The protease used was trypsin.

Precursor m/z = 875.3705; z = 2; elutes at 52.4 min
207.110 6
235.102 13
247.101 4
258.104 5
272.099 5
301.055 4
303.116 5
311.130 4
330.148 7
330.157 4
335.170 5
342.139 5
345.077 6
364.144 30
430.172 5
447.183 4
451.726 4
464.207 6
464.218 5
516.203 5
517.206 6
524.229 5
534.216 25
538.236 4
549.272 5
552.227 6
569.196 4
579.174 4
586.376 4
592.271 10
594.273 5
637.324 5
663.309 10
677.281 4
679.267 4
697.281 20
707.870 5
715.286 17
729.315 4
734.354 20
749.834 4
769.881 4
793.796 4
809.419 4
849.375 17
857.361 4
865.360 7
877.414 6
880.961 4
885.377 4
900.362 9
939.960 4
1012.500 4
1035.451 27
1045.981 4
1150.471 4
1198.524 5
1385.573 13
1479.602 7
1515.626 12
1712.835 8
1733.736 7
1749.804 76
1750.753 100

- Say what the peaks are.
  - 364.144: b3
- 1035.451: y9
- 534.216: b5-H2O
- 697.281: b6-H2O
- 734.354: y7
- 849.375: y8
- 715.286: b6
- 1515.626: y13
- 663.309: y6
- 592.271: y5
- 552.227: b5
- 207.110: a2
- 524.229: a5
- 1198.524: y10
- 464.218: y4
- 335.170: y3
- 447.183: y4-NH3

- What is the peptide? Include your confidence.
  SFQ[+0.9840]STYWDAAQEGMK (prob. 99%)

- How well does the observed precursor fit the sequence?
  The expected m/z is 875.3749, making the error -5.0 ppm.

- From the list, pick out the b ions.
  b3, b5 and b6.

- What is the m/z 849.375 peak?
  The ion y8 accounts for m/z 849.375: the last 8 residues (DAAQEGMK), charge 1+.